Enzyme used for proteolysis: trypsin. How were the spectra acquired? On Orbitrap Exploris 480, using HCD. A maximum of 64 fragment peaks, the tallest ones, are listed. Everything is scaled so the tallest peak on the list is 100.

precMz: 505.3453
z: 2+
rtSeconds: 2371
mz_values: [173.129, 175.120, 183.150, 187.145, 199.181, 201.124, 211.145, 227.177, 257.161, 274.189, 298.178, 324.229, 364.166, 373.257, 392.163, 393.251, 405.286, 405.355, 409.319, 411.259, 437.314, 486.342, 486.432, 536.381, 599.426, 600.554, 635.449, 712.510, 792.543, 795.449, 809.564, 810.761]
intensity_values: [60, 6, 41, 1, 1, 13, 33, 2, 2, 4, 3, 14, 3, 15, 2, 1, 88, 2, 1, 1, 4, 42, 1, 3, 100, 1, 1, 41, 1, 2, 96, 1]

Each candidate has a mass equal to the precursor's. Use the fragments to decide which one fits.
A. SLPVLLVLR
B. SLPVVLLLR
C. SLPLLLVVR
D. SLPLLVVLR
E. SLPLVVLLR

SLPLLLVVR, choice C.

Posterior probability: 99%
Explained peaks:
175.120 → y(1)
274.189 → y(2)
373.257 → y(3)
486.342 → y(4)
599.426 → y(5)
712.510 → y(6)
809.564 → y(7)
405.286 → y(7) 2+
201.124 → b(2)
298.178 → b(3)
411.259 → b(4)
257.161 → y(2)-NH3
792.543 → y(7)-NH3
393.251 → b(4)-H2O
173.129 → a(2)
183.150 → LP-CO internal
199.181 → LL-CO internal
211.145 → LP internal
227.177 → LL internal
324.229 → LPL internal
437.314 → LPLL internal
536.381 → PLLLV internal
635.449 → PLLLVV internal